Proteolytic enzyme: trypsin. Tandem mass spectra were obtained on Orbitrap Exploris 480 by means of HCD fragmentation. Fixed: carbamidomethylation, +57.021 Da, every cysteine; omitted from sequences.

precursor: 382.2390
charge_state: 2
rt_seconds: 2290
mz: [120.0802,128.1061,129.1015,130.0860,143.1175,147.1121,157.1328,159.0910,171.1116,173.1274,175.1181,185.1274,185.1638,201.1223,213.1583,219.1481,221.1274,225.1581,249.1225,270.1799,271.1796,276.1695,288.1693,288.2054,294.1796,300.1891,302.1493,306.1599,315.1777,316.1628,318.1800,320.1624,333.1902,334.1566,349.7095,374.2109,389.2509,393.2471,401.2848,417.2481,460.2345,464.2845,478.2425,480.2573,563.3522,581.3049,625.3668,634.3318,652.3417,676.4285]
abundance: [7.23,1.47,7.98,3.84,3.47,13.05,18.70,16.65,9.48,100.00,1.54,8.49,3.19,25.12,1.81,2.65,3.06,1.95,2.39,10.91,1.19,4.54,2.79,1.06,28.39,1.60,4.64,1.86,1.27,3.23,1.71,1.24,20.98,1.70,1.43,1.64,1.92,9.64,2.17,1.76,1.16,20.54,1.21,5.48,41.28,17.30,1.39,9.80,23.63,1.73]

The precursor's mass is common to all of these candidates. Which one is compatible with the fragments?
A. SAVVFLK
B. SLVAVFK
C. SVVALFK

Answer: B (SLVAVFK). The matched b and y ions number 2 for A, 7 for B and 3 for C.

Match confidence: very strong
Annotated peaks: immonium F = 120.08; y1-H2O = 129.10; y1-NH3 = 130.09; int. VA-CO = 143.12; y1 = 147.11; int. VA = 171.11; a2 = 173.13; int. LV-CO = 185.16; b2 = 201.12; int. LV = 213.16; int. VAV = 270.18; y2-H2O = 276.17; y2 = 294.18; b3 = 300.19; int. AVF = 318.18; y3 = 393.25; int. VAVF = 417.25; y4 = 464.28; y5 = 563.35